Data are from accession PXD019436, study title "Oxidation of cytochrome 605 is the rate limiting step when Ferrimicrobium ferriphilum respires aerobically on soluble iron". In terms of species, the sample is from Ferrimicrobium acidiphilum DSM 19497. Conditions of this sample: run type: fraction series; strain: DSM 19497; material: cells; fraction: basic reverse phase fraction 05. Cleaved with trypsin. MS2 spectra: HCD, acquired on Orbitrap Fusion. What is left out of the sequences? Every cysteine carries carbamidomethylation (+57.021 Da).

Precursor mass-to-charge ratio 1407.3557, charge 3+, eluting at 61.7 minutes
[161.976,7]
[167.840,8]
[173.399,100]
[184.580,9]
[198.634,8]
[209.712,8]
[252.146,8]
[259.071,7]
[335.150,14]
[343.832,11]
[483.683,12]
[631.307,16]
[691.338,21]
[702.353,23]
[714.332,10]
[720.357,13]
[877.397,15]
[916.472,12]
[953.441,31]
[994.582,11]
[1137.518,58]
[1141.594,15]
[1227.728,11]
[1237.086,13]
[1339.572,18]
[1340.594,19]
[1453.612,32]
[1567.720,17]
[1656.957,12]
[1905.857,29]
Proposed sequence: SVSDIFAPVAGVIAEVNEQLSSTPELLNSDPYGEGWICR (0.60)
Observed mass: 4219.045 Da
Marked peaks: 335.150 [y2]; 631.307 [b6-H2O]; 691.338 [y5]; 702.353 [b7-H2O]; 720.357 [b7]; 877.397 [y7]; 916.472 [b9]; 953.441 [y16²⁺]; 1137.518 [y9]; 1339.572 [y11]; 1453.612 [y12]; 1905.857 [y16]